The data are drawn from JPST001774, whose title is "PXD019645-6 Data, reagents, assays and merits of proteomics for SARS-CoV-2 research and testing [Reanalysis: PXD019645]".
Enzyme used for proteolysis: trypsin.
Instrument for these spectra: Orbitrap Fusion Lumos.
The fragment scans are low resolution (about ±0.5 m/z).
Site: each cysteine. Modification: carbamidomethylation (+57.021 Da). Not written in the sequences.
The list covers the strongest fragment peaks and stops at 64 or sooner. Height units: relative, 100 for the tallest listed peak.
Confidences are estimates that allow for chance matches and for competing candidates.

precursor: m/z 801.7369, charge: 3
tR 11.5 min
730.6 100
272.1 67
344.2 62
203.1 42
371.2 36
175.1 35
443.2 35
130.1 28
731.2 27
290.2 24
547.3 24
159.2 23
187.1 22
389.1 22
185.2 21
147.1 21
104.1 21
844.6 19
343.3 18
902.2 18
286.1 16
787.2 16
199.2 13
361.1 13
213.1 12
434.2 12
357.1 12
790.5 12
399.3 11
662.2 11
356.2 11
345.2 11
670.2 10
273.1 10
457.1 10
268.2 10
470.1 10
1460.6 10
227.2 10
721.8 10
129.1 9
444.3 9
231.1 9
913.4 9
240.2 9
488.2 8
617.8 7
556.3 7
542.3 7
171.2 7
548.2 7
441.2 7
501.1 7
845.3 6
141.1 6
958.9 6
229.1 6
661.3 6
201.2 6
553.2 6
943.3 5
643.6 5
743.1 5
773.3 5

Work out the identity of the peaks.
147.1 = y1; 434.2 = y4; 547.3 = y5; 662.2 = y6; 790.5 = y7; 553.2 = y10 2+; 730.6 = y13 2+; 787.2 = y14 2+; 844.6 = y15 2+; 902.2 = y16 2+; 958.9 = y17 2+; 203.1 = b2; 290.2 = b3; 389.1 = b4; 488.2 = b5; 743.1 = b14 2+; 129.1 = y1-H2O; 130.1 = y1-NH3; 773.3 = y7-NH3; 185.2 = b2-H2O; 272.1 = b3-H2O; 371.2 = b4-H2O; 470.1 = b5-H2O; 175.1 = a2; 361.1 = a4; 104.1 = imm. M; 548.2 = y5 iso1

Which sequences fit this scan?
MASVVIDDLPEEGEKQDLSSIK
Estimated probability: 0.99